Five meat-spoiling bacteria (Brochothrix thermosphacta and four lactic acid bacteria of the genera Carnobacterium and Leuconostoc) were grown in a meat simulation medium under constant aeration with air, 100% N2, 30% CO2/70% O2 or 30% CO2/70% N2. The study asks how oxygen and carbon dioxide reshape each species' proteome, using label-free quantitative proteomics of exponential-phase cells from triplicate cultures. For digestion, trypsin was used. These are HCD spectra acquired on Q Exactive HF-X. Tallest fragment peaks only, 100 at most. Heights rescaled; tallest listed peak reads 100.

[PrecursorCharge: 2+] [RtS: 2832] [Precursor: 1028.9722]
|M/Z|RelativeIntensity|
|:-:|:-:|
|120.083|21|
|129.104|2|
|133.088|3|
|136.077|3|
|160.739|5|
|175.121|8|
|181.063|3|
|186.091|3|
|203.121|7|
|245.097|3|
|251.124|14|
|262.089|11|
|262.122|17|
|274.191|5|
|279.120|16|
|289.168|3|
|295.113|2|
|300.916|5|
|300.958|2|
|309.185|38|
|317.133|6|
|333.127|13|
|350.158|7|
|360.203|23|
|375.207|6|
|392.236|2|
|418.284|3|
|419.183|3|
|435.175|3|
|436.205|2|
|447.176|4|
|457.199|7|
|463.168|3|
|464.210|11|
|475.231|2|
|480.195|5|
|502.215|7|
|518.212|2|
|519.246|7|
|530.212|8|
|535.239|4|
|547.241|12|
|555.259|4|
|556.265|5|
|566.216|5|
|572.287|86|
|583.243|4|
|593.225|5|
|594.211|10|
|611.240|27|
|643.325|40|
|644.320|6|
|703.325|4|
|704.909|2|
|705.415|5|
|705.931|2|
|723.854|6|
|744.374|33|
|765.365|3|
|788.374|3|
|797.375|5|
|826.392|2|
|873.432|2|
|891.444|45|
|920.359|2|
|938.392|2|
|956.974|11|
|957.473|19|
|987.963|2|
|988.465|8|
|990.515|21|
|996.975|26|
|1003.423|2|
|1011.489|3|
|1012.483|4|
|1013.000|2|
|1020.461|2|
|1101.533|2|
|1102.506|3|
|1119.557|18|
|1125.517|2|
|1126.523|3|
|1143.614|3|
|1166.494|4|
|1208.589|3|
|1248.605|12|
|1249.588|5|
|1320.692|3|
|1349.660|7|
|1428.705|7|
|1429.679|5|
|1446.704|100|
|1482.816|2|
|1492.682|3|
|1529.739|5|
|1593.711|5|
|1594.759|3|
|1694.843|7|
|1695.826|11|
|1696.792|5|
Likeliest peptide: FMANM[+15.9949]PTEEVFTAPDANR (confidence 99%)
Modified residues: oxidation on M5
Molecular formula: C88H133N23O30S2
Intensity explained: 68%
Cleavages seen: 16 of 17
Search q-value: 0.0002
Neutral mass: 2055.930 Da
Stretches of unproven order: F1-M2
Fragment ions:
120.08: imm(F)
175.12: y1
186.09: int. AN
245.10: int. M[+15.9949]P
251.12: a2
262.09: int. NM[+15.9949]
279.12: b2
289.17: y2
317.13: int. MAN
333.13: int. ANM[+15.9949]
350.16: b3
360.20: y3
447.18: b4-NH3
457.20: int. PTEE
475.23: y4
547.24: b5-CH4SO
555.26: y5-NH3
556.27: int. PTEEV
572.29: y5
583.24: a5
593.23: b5-H2O
594.21: b5-NH3
611.24: b5
643.33: y6
723.85: y13^2
744.37: y7
788.37: y14-H2O^2
797.38: y14^2
873.43: y8-H2O
891.44: y8
938.39: b8
990.52: y9
996.98: p-CH4SO^2
1020.46: p-NH3^2
1102.51: b10-CH4SO
1119.56: y10
1166.49: b10
1248.61: y11
1349.66: y12
1428.71: y13-H2O
1429.68: y13-NH3
1446.70: y13
1529.74: y14-CH4SO